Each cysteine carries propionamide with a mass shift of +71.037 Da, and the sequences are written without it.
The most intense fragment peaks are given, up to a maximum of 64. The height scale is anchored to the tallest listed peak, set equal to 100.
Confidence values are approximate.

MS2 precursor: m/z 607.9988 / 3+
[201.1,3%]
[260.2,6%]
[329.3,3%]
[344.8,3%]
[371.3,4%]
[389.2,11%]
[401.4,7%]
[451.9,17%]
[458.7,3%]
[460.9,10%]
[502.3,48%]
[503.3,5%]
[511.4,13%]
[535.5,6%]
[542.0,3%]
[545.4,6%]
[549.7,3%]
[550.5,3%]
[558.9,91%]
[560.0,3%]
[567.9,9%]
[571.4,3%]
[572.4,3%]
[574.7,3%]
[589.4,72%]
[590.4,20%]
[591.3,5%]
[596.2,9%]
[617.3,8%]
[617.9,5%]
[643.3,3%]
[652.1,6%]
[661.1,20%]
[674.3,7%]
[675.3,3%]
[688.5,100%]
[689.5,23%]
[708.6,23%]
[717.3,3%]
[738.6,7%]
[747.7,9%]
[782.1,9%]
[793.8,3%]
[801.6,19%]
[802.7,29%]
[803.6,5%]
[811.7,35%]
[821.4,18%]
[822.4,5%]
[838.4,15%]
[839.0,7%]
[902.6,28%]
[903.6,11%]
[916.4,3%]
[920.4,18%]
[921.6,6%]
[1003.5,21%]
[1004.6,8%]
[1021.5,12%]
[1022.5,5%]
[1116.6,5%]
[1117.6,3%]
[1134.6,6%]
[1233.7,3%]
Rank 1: SLQSEEFVTLVSLEIK - 0.99
Precursor mass error: -1.4 ppm
Cleavages seen: 13 of 15
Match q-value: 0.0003
Observed mass: 1820.975 Da
Order not shown by the fragments: S1-L2, S4-E5
Annotation:
m/z 201.1: b2
m/z 260.2: y2
m/z 329.3: b3
m/z 344.8: y6^2+
m/z 371.3: y3-H2O
m/z 389.2: y3
m/z 401.4: y7^2+
m/z 451.9: y8^2+ or b8-H2O^2+
m/z 460.9: b8^2+
m/z 502.3: y4
m/z 503.3: y4 iso1
m/z 511.4: b9^2+
m/z 545.4: b5
m/z 558.9: b10-H2O^2+
m/z 567.9: b10^2+
m/z 571.4: y5-H2O
m/z 572.4: y5-NH3
m/z 589.4: y5
m/z 590.4: y5 iso1
m/z 617.3: b11^2+
m/z 661.1: b12^2+
m/z 674.3: b6
m/z 675.3: b6 iso1
m/z 688.5: y6
m/z 689.5: y6 iso1
m/z 708.6: b13-H2O^2+
m/z 747.7: y13^2+
m/z 782.1: b14^2+
m/z 801.6: y7
m/z 802.7: y14-H2O^2+
m/z 811.7: y14^2+
m/z 821.4: b7
m/z 822.4: b7 iso1
m/z 838.4: b15^2+
m/z 902.6: y8
m/z 903.6: y8 iso1
m/z 920.4: b8
m/z 921.6: b8 iso1
m/z 1003.5: b9-H2O
m/z 1004.6: b9-H2O iso1
m/z 1021.5: b9
m/z 1022.5: b9 iso1
m/z 1116.6: b10-H2O
m/z 1117.6: b10-H2O iso1
m/z 1134.6: b10
m/z 1233.7: b11

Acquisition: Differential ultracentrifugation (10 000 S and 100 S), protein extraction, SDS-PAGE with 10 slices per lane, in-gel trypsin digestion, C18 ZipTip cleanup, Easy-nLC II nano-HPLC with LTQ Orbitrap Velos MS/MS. The digest was prepared with trypsin. Instrument and fragmentation method: LTQ Orbitrap Velos, CID. Fragment m/z values are accurate only to about 0.5.